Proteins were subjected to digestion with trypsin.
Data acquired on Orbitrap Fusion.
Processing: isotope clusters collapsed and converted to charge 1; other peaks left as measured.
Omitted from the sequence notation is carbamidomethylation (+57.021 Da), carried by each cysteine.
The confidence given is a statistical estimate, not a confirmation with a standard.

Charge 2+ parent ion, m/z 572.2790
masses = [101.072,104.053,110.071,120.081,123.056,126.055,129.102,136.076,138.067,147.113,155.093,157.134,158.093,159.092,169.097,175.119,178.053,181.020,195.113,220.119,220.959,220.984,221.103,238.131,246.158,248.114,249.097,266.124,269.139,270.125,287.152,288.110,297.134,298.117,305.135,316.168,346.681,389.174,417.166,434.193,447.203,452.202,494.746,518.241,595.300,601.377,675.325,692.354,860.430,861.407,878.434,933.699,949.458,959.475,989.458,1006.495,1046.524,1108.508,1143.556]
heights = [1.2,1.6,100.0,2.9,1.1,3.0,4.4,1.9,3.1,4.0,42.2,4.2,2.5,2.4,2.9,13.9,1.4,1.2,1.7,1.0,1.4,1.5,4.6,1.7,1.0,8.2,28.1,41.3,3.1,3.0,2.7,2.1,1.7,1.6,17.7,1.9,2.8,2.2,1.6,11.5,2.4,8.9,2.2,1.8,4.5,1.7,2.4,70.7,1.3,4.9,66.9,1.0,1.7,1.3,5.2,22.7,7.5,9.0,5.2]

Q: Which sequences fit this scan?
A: HQWPAFMAR
Certainty: very strong, 99%
Other candidates: n/a

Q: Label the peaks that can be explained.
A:
y1 +R 175.119
y2 +A 246.158
y5 +AFM 595.300
y6 +P 692.354
y6++ 346.681
y7 +W 878.434
y8 +Q 1006.495
b2 +HQ 266.124
b3 +W 452.202
y1-NH3 158.093
y6-NH3 675.325
y7-NH3 861.407
y8-NH3 989.458
b2-H2O 248.114
b2-NH3 249.097
b3-H2O 434.193
a2 238.131
prec 1143.556
int PA 169.097
int PAF 316.168
int PAFM 447.203
int PAFMA 518.241
Q immonium 101.072
M immonium 104.053
H immonium 110.071
F immonium 120.081
W immonium 159.092